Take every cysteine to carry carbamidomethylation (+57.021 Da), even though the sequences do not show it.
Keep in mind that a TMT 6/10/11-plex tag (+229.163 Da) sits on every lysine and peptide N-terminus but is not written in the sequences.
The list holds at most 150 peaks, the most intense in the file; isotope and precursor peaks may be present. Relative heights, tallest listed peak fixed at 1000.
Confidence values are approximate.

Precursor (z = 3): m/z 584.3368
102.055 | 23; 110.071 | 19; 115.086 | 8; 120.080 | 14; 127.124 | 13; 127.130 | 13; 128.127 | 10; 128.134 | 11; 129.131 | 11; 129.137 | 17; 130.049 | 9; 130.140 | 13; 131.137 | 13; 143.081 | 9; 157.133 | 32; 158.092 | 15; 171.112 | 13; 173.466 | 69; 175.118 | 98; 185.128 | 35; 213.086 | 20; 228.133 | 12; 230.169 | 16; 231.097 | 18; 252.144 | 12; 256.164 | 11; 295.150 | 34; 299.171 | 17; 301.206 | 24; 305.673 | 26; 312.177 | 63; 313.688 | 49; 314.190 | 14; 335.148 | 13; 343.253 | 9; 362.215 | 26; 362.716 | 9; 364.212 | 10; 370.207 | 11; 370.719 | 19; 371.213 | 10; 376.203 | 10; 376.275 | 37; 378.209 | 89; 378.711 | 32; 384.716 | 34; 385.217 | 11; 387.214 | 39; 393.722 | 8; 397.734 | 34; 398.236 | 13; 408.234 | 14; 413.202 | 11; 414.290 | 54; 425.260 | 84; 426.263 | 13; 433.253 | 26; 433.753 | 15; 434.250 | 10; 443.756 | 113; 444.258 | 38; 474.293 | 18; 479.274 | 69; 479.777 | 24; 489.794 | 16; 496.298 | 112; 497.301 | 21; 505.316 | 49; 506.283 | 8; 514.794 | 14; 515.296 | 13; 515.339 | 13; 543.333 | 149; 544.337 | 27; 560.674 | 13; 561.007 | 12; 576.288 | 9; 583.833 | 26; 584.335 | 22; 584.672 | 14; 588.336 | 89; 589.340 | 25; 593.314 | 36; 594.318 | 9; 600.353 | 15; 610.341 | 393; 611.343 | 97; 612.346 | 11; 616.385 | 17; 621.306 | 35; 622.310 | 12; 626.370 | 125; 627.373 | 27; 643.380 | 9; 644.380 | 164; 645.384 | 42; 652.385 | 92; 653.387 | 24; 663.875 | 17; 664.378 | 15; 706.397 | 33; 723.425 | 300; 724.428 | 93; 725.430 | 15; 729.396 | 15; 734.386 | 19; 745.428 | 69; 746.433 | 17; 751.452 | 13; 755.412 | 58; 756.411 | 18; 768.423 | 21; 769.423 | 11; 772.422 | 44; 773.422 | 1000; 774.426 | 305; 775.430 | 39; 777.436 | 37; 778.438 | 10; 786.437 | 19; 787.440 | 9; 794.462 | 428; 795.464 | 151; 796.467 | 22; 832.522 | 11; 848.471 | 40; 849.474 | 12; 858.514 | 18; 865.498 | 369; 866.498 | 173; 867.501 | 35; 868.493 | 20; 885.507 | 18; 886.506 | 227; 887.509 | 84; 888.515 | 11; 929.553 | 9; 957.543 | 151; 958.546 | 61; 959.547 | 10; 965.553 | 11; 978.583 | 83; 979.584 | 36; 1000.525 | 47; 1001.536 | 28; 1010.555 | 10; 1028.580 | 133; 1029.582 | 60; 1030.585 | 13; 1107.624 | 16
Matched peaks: 102.055 (imm. E), 110.071 (imm. H), 115.086 (internal-AA-CO), 127.124 (tag reporter), 127.130 (tag reporter), 128.127 (tag reporter), 128.134 (tag reporter), 129.131 (tag reporter), 129.137 (tag reporter), 130.140 (tag reporter), 131.137 (tag reporter), 143.081 (internal-AA), 157.133 (internal-LA-CO), 158.092 (y1-NH3), 175.118 (y1), 185.128 (internal-LA), 213.086 (internal-ET-H2O), 228.133 (internal-LN), 230.169 (tag ion), 231.097 (internal-ET), 256.164 (internal-LAA), 295.150 (y2-NH3), 299.171 (internal-ALN), 301.206 (b1), 305.673 (y5++), 312.177 (y2), 362.215 (y6++), 362.716 (y6++ iso1), 370.207 (internal-AALN), 397.734 (y7++), 398.236 (y7++ iso1), 408.234 (y3-NH3), 414.290 (b2), 425.260 (y3), 426.263 (y3 iso1), 433.253 (y8++), 433.753 (y8++ iso1), 479.274 (y4-NH3), 489.794 (y9++), 496.298 (y4), 497.301 (y4 iso1), 515.339 (a3), 543.333 (b3), 544.337 (b3 iso1), 584.335 (parent+++), 584.672 (parent+++ iso1), 593.314 (y5-NH3), 594.318 (y5-NH3 iso1), 610.341 (y5), 611.343 (y5 iso1), 612.346 (y5 iso2), 616.385 (a4), 626.370 (b4-H2O), 627.373 (b4-H2O iso1), 644.380 (b4), 645.384 (b4 iso1), 706.397 (y6-NH3), 723.425 (y6), 724.428 (y6 iso1), 725.430 (y6 iso2), 745.428 (a5), 746.433 (a5 iso1), 755.412 (b5-H2O), 756.411 (b5-H2O iso1), 773.422 (b5), 774.426 (b5 iso1), 775.430 (b5 iso2), 777.436 (y7-NH3), 778.438 (y7-NH3 iso1), 794.462 (y7), 795.464 (y7 iso1), 796.467 (y7 iso2), 848.471 (y8-NH3), 849.474 (y8-NH3 iso1), 858.514 (a6), 865.498 (y8), 866.498 (y8 iso1), 867.501 (y8 iso2), 868.493 (b6-H2O), 886.506 (b6), 887.509 (b6 iso1), 888.515 (b6 iso2), 929.553 (a7), 957.543 (b7), 958.546 (b7 iso1), 959.547 (b7 iso2), 978.583 (y9), 979.584 (y9 iso1), 1028.580 (b8), 1029.582 (b8 iso1), 1030.585 (b8 iso2), 1107.624 (y10)
Candidate: ALETELAALNALHR [99%]
Molecular formula: C74[13C]4H132N21[15N]O23 | Monoisotopic mass: 1749.9940 Da | Matched intensity: 81% | Taxon: Chaetomium thermophilum | Order taken from the database: none
Probable co-eluting peptide: IMNPTVDVFEK (3+, m/z 584.33): 376.275 (y1), 474.293 (b2), 505.316 (y2), 588.336 (b3), 652.385 (y3), 751.452 (y4), 786.437 (b5), 885.507 (b6), 965.553 (y6), 1000.525 (b7)

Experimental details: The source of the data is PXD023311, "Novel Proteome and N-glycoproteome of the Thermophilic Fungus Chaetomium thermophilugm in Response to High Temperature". Derived from Thermochaetoides thermophila. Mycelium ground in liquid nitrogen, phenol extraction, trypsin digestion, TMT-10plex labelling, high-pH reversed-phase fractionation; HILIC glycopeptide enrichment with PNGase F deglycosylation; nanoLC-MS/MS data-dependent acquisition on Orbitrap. Sample details: strain: CGMCC 3.17990; material: mycelium; medium: CCM medium; time: 3 days growth; temperature: 30, 50 and 55 °C mixed in one TMT set; fraction: 6. enzyme=trypsin. Acquisition details: instrument Q Exactive Plus, fragmentation HCD.